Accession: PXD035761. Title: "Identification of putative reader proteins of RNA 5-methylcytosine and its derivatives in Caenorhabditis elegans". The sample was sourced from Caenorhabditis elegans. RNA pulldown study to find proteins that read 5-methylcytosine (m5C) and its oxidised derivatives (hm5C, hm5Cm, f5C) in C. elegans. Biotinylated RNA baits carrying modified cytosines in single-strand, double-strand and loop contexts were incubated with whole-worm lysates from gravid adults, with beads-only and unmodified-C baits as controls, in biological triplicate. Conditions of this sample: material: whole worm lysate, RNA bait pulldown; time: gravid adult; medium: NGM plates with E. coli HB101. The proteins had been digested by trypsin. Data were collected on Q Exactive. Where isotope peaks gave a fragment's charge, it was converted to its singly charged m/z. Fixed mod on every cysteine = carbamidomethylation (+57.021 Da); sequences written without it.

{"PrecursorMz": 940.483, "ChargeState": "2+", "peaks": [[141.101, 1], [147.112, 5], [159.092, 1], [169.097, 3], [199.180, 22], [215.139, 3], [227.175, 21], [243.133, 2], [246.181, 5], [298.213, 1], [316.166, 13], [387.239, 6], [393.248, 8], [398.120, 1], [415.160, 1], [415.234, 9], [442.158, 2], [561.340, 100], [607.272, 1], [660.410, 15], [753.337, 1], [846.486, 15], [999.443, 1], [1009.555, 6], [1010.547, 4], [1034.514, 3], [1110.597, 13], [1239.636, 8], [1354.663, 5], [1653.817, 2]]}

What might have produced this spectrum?
LLANNDETYWVPAFVK
Confidence: 99%
Other contenders: none found

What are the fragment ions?
141.101: internal PA-CO, 147.112: y1+, 159.092: imm. W, 169.097: internal PA, 199.180: a2+, 227.175: b2+, 246.181: y2+, 298.213: b3+, 316.166: internal PAF, 393.248: y3+, 415.160: internal ANND, 415.234: internal VPAF, 561.340: y5+, 660.410: y6+, 753.337: b7-NH3+, 846.486: y7+, 1009.555: y8+, 1110.597: y9+, 1239.636: y10+, 1354.663: y11+

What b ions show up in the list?
b2 and b3.

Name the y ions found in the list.
y1, y2, y3, y5, y6, y7, y8, y9, y10 and y11.